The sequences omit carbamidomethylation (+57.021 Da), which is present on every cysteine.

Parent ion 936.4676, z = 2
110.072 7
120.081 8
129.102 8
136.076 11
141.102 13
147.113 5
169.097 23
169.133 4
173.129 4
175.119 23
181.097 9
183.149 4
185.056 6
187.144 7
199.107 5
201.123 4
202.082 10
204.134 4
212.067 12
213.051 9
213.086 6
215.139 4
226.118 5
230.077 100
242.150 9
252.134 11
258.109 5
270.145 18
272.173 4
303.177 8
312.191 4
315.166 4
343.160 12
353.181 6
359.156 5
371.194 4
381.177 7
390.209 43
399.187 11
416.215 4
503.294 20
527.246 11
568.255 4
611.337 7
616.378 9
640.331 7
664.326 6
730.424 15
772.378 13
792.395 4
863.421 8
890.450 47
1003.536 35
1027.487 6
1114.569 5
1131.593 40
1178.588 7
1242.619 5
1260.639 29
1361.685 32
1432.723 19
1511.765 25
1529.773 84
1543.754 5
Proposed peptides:
#1 DNLPATEQLCNLLSQR	firm, 99%
PTMs: only the fixed ones | Elemental formula: C77H130N24O28S | Theoretical neutral mass: 1870.9207 Da | Precursor mass error: -0.0 ppm | Bond coverage: 14 of 15 | Residues the ladder does not order: D1-N2
Annotated peaks: 175.119 -> y1; 303.177 -> y2; 390.209 -> y3; 503.294 -> y4; 616.378 -> y5; 730.424 -> y6; 890.450 -> y7; 1003.536 -> y8; 1131.593 -> y9; 1260.639 -> y10; 1361.685 -> y11; 1432.723 -> y12; 1529.773 -> y13; 230.077 -> b2; 343.160 -> b3; 1114.569 -> y9-NH3; 1242.619 -> y10-H2O; 1511.765 -> y13-H2O; 212.067 -> b2-H2O; 213.051 -> b2-NH3; 202.082 -> a2; 315.166 -> a3; 141.102 -> int PA-CO; 169.097 -> int PA; 173.129 -> int LS-CO; 201.123 -> int LS; 242.150 -> int QL; 252.134 -> int PAT-H2O; 258.109 -> int EQ; 270.145 -> int PAT; 353.181 -> int EQL-H2O; 359.156 -> int TEQ; 371.194 -> int EQL; 399.187 -> int PATE; 527.246 -> int PATEQ; 640.331 -> int PATEQL

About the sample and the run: Species in the dataset: Spodoptera frugiperda and Trichoplusia ni. Proteolytic enzyme: trypsin. Fragment m/z values are singly charged equivalents where a charge could be assigned, and as recorded otherwise.